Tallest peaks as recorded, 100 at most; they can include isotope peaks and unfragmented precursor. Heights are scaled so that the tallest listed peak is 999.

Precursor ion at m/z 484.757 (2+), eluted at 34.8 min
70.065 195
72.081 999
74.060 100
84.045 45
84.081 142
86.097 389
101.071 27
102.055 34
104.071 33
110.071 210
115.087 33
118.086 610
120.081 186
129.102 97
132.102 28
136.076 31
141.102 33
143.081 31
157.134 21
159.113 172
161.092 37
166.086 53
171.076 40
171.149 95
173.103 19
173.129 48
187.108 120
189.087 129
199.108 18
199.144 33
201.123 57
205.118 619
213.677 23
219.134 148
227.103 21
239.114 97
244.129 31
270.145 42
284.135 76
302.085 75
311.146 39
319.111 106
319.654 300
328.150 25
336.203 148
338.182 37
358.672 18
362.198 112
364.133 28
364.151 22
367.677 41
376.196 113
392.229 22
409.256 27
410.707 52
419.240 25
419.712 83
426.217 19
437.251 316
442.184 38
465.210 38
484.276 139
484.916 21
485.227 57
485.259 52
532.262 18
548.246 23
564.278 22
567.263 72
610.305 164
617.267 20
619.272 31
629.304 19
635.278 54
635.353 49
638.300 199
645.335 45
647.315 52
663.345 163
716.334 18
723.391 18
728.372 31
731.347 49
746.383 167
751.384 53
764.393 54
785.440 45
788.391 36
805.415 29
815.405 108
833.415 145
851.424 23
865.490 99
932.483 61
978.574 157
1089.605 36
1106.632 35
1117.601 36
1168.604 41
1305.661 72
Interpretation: VVHTPETSV
ID confidence: near certain, 99%
PTMs: none
Theoretical neutral mass: 967.4975 Da
Bonds covered: 6 of 8
From protein: Monocarboxylate transporter 4 (SLC16A3, O15427)
Location: 457-465
Taxon: Homo sapiens
Measured neutral mass: 967.499 Da
What each peak is: 70.065 -> imm P; 72.081 -> imm V; 74.060 -> imm T; 84.045 -> imm E-H2O; 102.055 -> imm E; 110.071 -> imm H; 118.086 -> y1; 161.092 -> int. TS-CO; 171.076 -> int. TS-H2O; 171.149 -> a2; 187.108 -> y2-H2O; 189.087 -> int. TS; 199.108 -> int. TP; 199.144 -> b2; 205.118 -> y2; 227.103 -> int. PE; 239.114 -> int. HT; 328.150 -> int. TPE; 336.203 -> b3; 338.182 -> int. VHT; 409.256 -> a4; 419.240 -> b4-H2O; 426.217 -> b8++; 437.251 -> b4; 465.210 -> int. HTPE; 532.262 -> y5; 635.353 -> a6; 645.335 -> b6-H2O; 663.345 -> b6; 746.383 -> b7-H2O; 764.393 -> b7; 833.415 -> b8-H2O; 851.424 -> b8

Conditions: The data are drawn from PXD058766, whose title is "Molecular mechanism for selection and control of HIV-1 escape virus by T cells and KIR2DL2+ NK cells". The study's record names Homo sapiens and Human immunodeficiency virus 1. The sample: strain: CD4.221-C*12:02; material: B lymphoblastoid cells; treatment: HIV-1 NL4-3 PolV472A infection; genotype: virus Pol V472A mutant; time: 3 days post infection; extract: HLA class I peptides (W6/32 immunoprecipitation); fraction: even fraction pool. No protease was used to prepare these peptides. The peptides were measured on Q Exactive HF.